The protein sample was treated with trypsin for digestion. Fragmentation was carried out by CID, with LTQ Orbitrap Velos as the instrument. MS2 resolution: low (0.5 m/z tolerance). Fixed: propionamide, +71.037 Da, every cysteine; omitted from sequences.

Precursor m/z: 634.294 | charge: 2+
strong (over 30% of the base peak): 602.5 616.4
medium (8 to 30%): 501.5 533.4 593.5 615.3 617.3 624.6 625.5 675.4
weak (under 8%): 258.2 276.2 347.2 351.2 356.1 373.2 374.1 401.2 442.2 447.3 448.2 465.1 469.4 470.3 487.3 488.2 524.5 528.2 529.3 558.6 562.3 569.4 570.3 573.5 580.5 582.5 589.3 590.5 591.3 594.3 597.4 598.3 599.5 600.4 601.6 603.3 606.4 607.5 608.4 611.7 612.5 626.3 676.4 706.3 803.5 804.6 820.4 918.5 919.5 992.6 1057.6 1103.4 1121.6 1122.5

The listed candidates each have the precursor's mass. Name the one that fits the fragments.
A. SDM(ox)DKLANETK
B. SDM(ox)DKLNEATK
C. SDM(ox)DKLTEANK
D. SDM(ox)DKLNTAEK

D; SDM(ox)DKLNTAEK.

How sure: 99%
Fragment matches:
y9 2+	533.4
precursor-H2O 2+	625.5
y6	675.4
y5	562.3
y7	803.5
b10	1121.6
y8	918.5
y4	448.2
b4	465.1
y6 isotope	676.4
b6	706.3
y8 isotope	919.5
b9	992.6
b10 isotope	1122.5
y7 isotope	804.6
b7	820.4
y3	347.2